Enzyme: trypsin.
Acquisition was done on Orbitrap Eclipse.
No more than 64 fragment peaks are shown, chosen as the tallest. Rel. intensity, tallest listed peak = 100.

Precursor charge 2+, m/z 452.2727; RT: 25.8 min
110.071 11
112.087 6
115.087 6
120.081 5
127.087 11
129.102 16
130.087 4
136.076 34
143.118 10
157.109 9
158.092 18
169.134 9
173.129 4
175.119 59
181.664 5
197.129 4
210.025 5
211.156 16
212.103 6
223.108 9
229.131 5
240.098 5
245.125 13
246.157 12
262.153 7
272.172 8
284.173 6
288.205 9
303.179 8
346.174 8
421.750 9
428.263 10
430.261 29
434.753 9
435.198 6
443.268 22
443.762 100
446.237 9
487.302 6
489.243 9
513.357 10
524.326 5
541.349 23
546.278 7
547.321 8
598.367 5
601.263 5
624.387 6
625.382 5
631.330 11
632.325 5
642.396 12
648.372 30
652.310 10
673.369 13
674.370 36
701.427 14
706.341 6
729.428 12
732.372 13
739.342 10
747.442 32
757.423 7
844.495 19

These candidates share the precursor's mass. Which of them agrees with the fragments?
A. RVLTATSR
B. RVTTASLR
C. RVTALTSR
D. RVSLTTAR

It is C, RVTALTSR. b and y ions with a match: 7 for A, 6 for B, 9 for C and 5 for D.

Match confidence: near certain
Marked peaks: imm. R-NH3 112.09; y1-H2O 157.11; y1-NH3 158.09; y1 175.12; y2-NH3 245.13; y2 262.15; y3-NH3 346.17; b4 428.26; precursor-H2O(2+) 443.27; precursor-NH3(2+) 443.76; a5 513.36; b5-NH3 524.33; b5 541.35; y5 547.32; b6-H2O 624.39; b6 642.40; y6 648.37; b7 729.43; y7 747.44